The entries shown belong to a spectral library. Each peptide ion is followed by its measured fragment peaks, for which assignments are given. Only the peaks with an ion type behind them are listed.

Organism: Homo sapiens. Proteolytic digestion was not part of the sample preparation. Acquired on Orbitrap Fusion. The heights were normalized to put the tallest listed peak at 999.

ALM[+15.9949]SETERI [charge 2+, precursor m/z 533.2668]
84.0447 47 Imm-E-H2O
86.0969 334 Imm-L/I
157.1347 295 a2+
185.1298 156 b2+
271.1778 33 y2-NH3+
288.2061 69 y2+
332.1667 109 b3+
467.7245 79 b8++
501.2705 49 y4-NH3+
518.2985 265 y4+
548.2452 39 b5+
647.3388 115 y5+
734.3741 999 y6+
817.4120 240 y7-CH4SO+
881.4090 806 y7+
Estimated probability: 99%

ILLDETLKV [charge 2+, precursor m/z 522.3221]
84.0806 26 Imm-K-NH3
86.0965 379 Imm-L/I
118.0863 14 y1+
199.1809 186 a2+
201.1234 10 internal LD-CO
227.1760 146 b2+
229.1187 25 internal LD
242.1869 15 internal LK
245.0773 17 internal DE
246.1816 53 y2+
328.1150 32 internal DET-H2O
340.2600 10 b3+
342.2026 10 internal LLD
346.1250 29 internal DET
358.1620 19 internal LDE
359.2657 10 y3+
459.2099 38 internal LDET
460.3145 13 y4+
513.3135 13 prec-H2O++
589.3572 27 y5+
667.3663 13 b6-H2O+
685.3790 14 b6+
704.3834 102 y6+
780.4536 11 b7-H2O+
798.4612 44 b7+
817.4686 501 y7+
926.5590 53 b8+
930.5533 126 y8+
1043.6362 999 prec+
Estimated probability: 99%

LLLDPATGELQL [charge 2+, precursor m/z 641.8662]
101.0707 125 Imm-Q
132.1019 138 y1+
199.1806 208 a2+
227.1752 243 b2+
242.1498 297 y2-H2O+
243.1338 170 y2-NH3+
260.1603 209 y2+
270.1443 94 internal PAT
340.2590 90 b3+
455.2877 399 b4+
456.2092 116 internal PATGE
559.3111 121 y5+
623.3782 179 b6+
724.4238 229 b7+
828.4468 416 y8+
910.4885 999 b9+
943.4724 154 y9+
1023.5714 607 b10+
1151.6272 324 b11+
1282.7266 460 prec+
Estimated probability: 99%

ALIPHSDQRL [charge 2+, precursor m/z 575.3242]
86.0962 39 Imm-L/I
110.0713 16 Imm-H
157.1335 22 a2+
185.1286 25 b2+
378.1943 25 y6++
416.2628 55 y3+
417.7160 13 y7-H2O++
437.1793 11 internal PHSD
618.3226 41 y5+
755.3804 16 y6+
852.4338 296 y7+
965.5200 21 y8+
1149.6395 999 prec+
Estimated probability: 99%

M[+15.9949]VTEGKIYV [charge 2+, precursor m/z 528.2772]
84.0809 25 Imm-K-NH3
86.0964 36 Imm-L/I
118.0863 23 y1+
136.0759 75 Imm-Y
183.1131 15 b2-CH4SO+
219.1166 120 a2+
247.1114 41 b2+
281.1498 39 y2+
348.1593 15 b3+
416.2148 16 internal TEGK
579.3505 30 y5+
708.3921 18 y6+
775.4023 65 b7+
791.4272 10 y7-H2O+
809.4392 110 y7+
938.4634 97 b8+
1055.5471 999 prec+
Estimated probability: 99%